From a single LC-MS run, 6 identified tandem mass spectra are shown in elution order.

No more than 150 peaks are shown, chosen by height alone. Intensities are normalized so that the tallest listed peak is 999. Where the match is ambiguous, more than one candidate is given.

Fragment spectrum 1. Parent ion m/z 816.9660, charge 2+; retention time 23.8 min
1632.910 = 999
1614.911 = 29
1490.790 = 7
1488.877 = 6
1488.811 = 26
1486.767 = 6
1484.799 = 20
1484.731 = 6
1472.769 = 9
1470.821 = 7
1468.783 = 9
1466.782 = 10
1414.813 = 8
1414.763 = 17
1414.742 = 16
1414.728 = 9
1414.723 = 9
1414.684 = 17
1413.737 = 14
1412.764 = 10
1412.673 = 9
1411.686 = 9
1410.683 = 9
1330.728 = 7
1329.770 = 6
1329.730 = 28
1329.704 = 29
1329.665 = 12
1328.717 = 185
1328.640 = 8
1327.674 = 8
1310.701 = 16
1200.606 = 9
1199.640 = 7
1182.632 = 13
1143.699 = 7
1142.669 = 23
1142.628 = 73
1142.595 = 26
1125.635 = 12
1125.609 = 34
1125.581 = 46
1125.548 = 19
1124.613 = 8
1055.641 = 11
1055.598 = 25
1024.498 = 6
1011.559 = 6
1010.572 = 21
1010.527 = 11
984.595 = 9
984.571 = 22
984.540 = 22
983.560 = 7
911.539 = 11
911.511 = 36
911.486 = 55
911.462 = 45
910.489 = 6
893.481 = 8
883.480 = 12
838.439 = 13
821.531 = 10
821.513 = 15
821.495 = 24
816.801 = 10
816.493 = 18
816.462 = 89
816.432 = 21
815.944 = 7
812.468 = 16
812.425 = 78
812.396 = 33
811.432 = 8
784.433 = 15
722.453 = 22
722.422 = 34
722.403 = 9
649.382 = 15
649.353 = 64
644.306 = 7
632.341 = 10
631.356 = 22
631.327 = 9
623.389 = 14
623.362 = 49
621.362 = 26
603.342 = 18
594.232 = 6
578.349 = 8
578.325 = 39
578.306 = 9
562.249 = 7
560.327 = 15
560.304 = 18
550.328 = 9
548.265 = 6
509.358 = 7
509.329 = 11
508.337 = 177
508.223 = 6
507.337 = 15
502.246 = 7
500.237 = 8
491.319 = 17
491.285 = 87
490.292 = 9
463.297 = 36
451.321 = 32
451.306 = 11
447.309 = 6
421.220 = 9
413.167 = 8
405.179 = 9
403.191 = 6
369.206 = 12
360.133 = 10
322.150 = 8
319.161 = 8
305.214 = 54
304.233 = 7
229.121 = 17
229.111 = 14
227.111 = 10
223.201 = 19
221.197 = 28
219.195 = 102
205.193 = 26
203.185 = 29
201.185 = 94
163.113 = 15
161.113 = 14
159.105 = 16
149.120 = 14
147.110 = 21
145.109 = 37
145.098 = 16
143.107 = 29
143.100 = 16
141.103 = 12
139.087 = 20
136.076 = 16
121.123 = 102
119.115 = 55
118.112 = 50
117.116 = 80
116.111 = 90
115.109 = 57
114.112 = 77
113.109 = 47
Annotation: y1 = 451.321, y2 = 508.337, y3 = 623.362, y4 = 722.422, y5 = 821.495, y6 = 984.571, y7 = 1055.598, y8 = 1142.628, b1 = 491.285, b2 = 578.325, b3 = 649.353, b4 = 812.425, b5 = 911.486, b6 = 1010.572, b7 = 1125.581, b8 = 1182.632, y2-NH3 = 491.319, y8-H2O = 1124.613, y8-NH3 = 1125.609, b2-H2O = 560.304, b3-H2O = 631.356, b5-H2O = 893.481, a1 = 463.297, a2 = 550.328, a3 = 621.362, p = 1632.910, immonium Y = 136.076, intact tag = 305.214, reporter ion = 113.109, reporter ion = 114.112, reporter ion = 115.109, reporter ion = 116.111, reporter ion = 117.116, reporter ion = 118.112, reporter ion = 119.115, reporter ion = 121.123
Plausible peptides:
* [iTRAQ8plex]-WSAYVVDGK[iTRAQ8plex], 0.99

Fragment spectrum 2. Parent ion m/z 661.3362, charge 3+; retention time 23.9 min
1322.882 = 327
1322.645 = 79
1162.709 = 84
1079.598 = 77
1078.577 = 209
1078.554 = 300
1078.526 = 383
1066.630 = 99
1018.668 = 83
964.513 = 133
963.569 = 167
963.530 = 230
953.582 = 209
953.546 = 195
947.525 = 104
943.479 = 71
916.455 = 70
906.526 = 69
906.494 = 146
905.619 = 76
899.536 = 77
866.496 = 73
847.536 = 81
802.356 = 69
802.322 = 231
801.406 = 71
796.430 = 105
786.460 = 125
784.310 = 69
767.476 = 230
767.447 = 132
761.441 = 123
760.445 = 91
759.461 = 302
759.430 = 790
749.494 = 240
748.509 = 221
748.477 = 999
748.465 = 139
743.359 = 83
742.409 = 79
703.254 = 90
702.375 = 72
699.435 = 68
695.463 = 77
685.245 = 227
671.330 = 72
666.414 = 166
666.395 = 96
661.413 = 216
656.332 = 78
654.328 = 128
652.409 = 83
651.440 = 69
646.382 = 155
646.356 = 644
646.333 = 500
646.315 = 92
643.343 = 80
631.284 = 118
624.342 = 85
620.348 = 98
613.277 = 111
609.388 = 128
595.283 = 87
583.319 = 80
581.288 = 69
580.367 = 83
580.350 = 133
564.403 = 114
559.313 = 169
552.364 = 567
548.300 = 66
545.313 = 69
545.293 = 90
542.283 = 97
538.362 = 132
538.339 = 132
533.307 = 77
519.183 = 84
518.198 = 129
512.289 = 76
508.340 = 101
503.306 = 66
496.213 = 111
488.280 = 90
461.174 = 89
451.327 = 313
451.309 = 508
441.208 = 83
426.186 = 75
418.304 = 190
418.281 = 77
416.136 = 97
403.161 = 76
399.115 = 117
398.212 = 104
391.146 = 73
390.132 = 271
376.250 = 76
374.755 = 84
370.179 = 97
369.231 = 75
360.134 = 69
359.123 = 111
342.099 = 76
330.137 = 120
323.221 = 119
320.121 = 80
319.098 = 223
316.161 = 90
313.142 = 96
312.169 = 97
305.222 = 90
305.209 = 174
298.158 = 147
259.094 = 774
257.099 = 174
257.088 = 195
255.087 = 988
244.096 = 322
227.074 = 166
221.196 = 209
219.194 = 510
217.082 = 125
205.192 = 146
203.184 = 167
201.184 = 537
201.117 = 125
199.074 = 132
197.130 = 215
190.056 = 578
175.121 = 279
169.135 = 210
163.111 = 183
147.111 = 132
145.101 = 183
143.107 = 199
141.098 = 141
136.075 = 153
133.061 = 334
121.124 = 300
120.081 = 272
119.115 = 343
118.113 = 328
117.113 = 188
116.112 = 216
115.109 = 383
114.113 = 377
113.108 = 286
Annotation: y1 = 451.327, y2 = 552.364, y3 = 651.440, y4 = 748.477, y4 2+ = 374.755, y8 = 1162.709, b1 = 190.056, b2 = 319.098, b3 = 390.132, b4 = 519.183, b6-H2O = 703.254, b7-H2O = 802.322, reporter ion = 113.108, reporter ion = 114.113, reporter ion = 115.109, reporter ion = 116.112, reporter ion = 117.113, reporter ion = 118.113, reporter ion = 119.115
Plausible peptides:
* [Acetyl]-M[Oxidation]EAETTVVSEVPVTK[iTRAQ8plex], 0.98

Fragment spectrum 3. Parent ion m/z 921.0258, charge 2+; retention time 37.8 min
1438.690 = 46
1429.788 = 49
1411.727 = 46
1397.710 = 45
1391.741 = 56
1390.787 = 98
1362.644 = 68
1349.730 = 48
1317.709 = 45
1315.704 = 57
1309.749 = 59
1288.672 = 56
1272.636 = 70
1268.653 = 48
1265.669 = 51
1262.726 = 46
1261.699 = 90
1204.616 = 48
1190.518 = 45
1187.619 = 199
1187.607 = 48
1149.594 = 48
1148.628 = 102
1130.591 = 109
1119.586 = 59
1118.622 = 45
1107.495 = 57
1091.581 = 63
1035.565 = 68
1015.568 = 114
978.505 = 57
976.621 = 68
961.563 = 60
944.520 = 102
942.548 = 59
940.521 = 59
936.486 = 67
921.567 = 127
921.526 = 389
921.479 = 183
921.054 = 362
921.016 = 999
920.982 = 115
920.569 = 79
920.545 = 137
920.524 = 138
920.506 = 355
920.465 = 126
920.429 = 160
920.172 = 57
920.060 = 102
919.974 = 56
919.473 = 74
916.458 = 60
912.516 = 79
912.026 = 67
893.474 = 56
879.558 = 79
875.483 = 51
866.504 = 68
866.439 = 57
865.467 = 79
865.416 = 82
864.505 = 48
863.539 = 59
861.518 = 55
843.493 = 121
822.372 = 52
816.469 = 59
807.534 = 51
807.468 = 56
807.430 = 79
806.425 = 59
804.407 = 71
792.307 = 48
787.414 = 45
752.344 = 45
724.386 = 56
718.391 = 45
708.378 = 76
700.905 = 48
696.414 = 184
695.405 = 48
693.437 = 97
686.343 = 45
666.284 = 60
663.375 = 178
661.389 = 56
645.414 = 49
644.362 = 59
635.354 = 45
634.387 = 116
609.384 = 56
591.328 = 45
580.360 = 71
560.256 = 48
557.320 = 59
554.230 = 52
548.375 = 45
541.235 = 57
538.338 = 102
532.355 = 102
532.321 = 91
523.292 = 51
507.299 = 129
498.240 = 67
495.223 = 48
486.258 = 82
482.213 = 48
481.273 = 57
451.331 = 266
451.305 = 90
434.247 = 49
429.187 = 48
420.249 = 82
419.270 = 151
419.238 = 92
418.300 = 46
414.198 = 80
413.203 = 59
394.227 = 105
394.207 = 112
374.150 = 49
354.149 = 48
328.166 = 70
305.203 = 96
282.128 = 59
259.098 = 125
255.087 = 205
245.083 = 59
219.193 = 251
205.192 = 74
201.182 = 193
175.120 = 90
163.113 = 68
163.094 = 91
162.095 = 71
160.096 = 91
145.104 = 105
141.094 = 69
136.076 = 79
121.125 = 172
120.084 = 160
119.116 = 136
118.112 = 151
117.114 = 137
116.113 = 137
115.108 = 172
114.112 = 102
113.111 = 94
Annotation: y2 = 580.360, y3 = 693.437, y5 = 863.539, y6 = 976.621, y9 = 1309.749, b3 = 663.375, b5 = 865.416, b6 = 978.505, b7 = 1035.565, b8 = 1148.628, b9 = 1261.699, b8-H2O = 1130.591, p-H2O 2+ = 912.026, p-NH3 2+ = 912.516, reporter ion = 113.111, reporter ion = 114.112, reporter ion = 115.108, reporter ion = 116.113, reporter ion = 117.114, reporter ion = 118.112, reporter ion = 119.116
Plausible peptides:
* [iTRAQ8plex]-NLMSDIGILEK[iTRAQ8plex], 0.90

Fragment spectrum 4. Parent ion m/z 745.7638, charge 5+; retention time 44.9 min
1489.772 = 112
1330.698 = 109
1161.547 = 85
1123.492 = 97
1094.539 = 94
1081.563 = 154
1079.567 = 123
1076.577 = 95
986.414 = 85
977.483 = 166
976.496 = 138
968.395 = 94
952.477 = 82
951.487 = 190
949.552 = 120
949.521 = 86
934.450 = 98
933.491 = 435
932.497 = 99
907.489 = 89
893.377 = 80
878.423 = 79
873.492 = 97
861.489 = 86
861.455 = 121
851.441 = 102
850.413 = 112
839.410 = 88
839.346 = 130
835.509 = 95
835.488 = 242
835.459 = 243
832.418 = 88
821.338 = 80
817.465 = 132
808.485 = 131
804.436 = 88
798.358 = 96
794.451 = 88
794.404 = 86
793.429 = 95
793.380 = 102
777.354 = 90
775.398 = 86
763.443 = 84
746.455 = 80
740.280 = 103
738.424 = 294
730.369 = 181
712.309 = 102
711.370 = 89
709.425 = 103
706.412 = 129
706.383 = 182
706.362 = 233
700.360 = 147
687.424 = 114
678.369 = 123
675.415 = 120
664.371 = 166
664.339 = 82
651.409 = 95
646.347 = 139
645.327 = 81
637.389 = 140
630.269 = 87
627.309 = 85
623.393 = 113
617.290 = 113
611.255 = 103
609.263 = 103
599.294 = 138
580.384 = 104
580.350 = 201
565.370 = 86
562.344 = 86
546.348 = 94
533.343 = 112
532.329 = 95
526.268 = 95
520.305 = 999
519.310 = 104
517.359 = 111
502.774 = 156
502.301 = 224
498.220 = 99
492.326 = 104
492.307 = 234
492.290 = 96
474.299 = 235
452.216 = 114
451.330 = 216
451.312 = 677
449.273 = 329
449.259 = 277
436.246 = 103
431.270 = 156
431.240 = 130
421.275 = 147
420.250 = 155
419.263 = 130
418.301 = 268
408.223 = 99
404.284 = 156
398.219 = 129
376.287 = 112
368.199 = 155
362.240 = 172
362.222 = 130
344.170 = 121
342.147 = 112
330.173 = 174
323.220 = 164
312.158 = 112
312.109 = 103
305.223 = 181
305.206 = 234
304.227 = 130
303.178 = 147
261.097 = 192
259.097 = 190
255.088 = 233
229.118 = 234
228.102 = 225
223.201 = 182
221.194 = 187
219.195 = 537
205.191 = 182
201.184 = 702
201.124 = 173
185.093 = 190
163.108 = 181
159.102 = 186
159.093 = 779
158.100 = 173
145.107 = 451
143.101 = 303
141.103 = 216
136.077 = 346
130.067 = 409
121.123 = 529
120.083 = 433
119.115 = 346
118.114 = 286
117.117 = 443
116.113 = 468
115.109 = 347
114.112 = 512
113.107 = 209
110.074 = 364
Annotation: y1 = 451.312, y2 = 580.350, y4 = 738.424, y5 = 835.488, y6 = 949.521, y9 = 1330.698, b1 = 362.240, b2 = 449.259, b3 = 520.305, b4 = 706.383, b7 = 951.487, y2-H2O = 562.344, y5-H2O = 817.465, y6-NH3 = 932.497, b3-H2O = 502.301, b5-H2O = 775.398, b6-H2O = 832.418, b7-H2O = 933.491, a2 = 421.275, a3 = 492.307, int(FHL) = 398.219, immonium W = 159.093, reporter ion = 113.107, reporter ion = 114.112, reporter ion = 115.109, reporter ion = 116.113, reporter ion = 117.117, reporter ion = 118.114, reporter ion = 119.115, reporter ion = 121.123
Plausible peptides:
* [iTRAQ8plex]-GSAWSGTVEMVETEGEGHVFHLMNPSAEK[iTRAQ8plex], 0.90

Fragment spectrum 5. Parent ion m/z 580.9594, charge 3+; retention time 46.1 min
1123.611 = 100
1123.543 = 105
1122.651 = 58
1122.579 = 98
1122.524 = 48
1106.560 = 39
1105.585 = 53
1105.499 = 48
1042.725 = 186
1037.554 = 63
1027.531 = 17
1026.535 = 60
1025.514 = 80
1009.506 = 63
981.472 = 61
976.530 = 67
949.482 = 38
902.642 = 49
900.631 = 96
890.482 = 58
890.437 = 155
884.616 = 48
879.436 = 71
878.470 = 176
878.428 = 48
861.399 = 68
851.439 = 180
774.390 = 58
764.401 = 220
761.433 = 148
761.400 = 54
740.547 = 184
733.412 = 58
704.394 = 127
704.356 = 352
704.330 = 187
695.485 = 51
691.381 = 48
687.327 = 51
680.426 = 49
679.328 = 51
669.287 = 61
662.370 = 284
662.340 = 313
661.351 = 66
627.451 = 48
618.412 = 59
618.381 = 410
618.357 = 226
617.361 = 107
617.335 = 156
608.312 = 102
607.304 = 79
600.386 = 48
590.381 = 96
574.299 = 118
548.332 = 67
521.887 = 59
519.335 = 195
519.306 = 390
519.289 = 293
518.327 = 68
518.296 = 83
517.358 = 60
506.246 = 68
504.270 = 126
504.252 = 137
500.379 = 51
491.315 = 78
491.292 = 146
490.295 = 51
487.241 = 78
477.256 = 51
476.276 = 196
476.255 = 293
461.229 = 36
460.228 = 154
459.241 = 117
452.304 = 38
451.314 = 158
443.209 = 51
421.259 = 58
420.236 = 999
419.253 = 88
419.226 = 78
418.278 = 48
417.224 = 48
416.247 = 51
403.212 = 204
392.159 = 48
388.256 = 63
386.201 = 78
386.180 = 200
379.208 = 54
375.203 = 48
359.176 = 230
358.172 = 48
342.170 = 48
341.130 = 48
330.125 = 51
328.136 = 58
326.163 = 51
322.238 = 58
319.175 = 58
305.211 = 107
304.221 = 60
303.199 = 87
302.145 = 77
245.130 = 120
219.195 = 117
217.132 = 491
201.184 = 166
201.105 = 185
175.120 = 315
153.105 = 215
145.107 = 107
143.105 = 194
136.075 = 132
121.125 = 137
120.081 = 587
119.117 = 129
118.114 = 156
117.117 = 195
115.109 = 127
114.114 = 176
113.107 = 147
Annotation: y1 = 175.120, y3 = 379.208, y4 = 476.255, y5 = 607.304, y6 = 704.356, y7 = 851.439, b1 = 491.292, b3 = 662.370, b4 = 761.433, b5 = 890.482, b6 = 1037.554, y4-NH3 = 459.241, y6-NH3 = 687.327, reporter ion = 113.107, reporter ion = 114.114, reporter ion = 115.109, reporter ion = 117.117, reporter ion = 118.114, reporter ion = 119.117, y4 iso1 = 477.256
Plausible peptides:
* [iTRAQ8plex]-WGNVEFPMPFGR, 0.90

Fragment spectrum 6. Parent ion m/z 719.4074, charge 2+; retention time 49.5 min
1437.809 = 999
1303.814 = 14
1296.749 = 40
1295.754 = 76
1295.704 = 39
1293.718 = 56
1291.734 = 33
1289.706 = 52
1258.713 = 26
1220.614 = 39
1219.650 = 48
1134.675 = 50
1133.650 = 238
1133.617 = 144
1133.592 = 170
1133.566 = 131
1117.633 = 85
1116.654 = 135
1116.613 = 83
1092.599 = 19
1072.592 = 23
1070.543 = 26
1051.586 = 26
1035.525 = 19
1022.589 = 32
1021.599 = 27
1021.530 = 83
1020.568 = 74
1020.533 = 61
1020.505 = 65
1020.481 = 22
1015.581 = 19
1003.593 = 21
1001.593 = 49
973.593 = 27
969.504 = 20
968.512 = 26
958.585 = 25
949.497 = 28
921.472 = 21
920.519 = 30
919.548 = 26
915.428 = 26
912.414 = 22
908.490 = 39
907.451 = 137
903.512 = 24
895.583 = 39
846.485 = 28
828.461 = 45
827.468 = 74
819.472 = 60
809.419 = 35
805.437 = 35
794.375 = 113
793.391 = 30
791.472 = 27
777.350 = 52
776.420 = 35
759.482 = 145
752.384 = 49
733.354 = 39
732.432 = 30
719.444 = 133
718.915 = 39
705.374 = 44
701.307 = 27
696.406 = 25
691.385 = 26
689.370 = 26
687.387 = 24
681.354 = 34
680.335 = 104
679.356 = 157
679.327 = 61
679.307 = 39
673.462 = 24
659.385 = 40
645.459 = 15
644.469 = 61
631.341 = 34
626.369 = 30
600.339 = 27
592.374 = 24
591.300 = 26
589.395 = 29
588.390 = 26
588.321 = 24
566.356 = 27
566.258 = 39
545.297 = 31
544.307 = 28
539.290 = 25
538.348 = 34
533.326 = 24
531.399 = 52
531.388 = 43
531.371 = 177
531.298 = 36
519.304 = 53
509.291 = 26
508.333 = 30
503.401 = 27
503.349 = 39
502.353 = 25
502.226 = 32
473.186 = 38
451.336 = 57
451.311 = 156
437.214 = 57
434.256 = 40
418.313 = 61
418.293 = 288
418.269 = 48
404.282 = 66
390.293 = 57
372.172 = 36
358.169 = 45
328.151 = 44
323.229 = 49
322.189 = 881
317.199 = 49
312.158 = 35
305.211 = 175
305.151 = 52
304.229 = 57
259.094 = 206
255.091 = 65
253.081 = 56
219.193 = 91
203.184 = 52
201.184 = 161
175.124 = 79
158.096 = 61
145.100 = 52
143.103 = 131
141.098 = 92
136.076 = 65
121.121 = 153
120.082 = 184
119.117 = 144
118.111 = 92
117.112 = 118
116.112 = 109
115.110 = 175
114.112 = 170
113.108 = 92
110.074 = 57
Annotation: y2 = 322.189, y3 = 437.214, y4 = 566.258, y6 = 794.375, y7 = 907.451, y8 = 1020.533, b1 = 418.293, b2 = 531.388, b3 = 644.469, b4 = 759.482, b7 = 1116.654, y6-NH3 = 777.350, int(DIED) = 473.186, intact tag = 305.211, reporter ion = 113.108, reporter ion = 114.112, reporter ion = 115.110, reporter ion = 116.112, reporter ion = 117.112, reporter ion = 118.111, reporter ion = 119.117, reporter ion = 121.121
Plausible peptides:
* [iTRAQ8plex]-LILDIEDFR, 0.99

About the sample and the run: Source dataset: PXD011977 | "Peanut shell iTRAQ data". Sample source (organism): Arachis hypogaea. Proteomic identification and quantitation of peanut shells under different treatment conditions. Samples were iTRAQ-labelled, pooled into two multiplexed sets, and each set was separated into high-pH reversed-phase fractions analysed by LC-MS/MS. Experimental condition: run type: fraction series; material: shell; extract: high-pH reversed-phase peptide fraction; itraq channels: mixed treatment conditions. enzyme=trypsin. Measured on TripleTOF 5600.